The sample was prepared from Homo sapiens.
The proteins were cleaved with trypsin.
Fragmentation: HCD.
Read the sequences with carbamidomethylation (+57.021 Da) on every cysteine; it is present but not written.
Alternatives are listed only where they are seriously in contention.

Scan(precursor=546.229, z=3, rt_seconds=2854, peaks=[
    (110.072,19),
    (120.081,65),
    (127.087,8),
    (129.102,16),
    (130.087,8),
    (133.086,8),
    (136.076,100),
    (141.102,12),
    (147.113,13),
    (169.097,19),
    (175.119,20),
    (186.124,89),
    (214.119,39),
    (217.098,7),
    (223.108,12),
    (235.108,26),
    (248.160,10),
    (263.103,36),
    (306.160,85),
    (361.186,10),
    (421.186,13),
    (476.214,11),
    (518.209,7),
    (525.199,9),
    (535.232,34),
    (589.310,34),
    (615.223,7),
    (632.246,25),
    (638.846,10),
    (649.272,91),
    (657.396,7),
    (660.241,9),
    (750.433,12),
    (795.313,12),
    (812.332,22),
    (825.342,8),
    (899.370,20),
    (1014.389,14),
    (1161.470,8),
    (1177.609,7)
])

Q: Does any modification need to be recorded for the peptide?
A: No reportable modification.

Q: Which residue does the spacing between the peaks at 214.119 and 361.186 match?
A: The difference is 147.067, which corresponds to phenylalanine (F), residue mass 147.068.

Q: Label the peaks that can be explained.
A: 175.119: y1, 306.160: y2, 421.186: y3, 535.232: y4, 649.272: y5, 812.332: y6, 899.370: y7, 1014.389: y8, 1161.470: y9, 214.119: b2, 361.186: b3, 476.214: b4, 825.342: b7, 632.246: y5-NH3, 795.313: y6-NH3, 186.124: a2, 235.108: int. FD-CO, 263.103: int. FD, 525.199: int. FDFD, 120.081: imm(F), 136.076: imm(Y)

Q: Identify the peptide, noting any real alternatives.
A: NVFDFDSYNNDMR (confidence 99%)